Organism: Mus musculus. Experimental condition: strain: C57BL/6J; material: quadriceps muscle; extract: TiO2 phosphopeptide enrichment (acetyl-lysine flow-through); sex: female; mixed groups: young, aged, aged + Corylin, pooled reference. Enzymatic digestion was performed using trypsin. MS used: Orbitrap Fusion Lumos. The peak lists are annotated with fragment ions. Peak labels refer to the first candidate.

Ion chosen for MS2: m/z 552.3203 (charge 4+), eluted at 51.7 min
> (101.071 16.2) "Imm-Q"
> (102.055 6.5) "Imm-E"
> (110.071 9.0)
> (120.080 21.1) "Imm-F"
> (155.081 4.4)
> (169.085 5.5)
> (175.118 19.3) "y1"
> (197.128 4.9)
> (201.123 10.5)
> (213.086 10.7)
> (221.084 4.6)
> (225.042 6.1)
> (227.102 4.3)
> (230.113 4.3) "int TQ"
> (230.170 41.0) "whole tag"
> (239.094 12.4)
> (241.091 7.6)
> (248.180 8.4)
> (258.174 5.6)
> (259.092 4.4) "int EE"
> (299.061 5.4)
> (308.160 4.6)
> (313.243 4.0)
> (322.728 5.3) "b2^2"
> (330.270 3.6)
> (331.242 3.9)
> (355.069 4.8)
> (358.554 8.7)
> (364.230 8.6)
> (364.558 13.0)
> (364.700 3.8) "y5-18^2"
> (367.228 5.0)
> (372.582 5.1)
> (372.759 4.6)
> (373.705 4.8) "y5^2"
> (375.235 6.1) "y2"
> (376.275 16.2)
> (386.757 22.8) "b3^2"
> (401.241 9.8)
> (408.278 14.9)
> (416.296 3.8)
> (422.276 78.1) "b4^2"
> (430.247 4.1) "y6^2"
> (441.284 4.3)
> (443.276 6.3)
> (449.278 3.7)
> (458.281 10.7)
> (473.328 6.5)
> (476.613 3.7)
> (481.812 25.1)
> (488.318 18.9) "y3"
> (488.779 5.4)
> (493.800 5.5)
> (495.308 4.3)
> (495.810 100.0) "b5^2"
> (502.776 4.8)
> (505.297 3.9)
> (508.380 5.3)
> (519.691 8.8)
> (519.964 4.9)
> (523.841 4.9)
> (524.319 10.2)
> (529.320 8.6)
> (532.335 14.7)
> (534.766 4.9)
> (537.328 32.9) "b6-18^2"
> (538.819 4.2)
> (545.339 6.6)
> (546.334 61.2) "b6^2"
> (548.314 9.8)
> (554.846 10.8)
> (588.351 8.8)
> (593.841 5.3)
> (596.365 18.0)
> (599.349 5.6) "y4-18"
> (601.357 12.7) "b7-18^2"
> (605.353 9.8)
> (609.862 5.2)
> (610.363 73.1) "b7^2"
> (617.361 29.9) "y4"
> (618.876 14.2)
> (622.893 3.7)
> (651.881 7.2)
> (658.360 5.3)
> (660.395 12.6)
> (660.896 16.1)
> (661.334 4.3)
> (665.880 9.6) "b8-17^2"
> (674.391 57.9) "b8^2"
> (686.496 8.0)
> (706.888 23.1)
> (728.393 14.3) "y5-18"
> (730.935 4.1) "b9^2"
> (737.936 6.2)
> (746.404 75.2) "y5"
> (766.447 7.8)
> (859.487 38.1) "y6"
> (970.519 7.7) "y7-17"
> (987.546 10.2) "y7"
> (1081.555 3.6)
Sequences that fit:
1) [TMT6plex]-GK[TMT6plex]QAFTQQIEELK[Lactyl]R (moderate)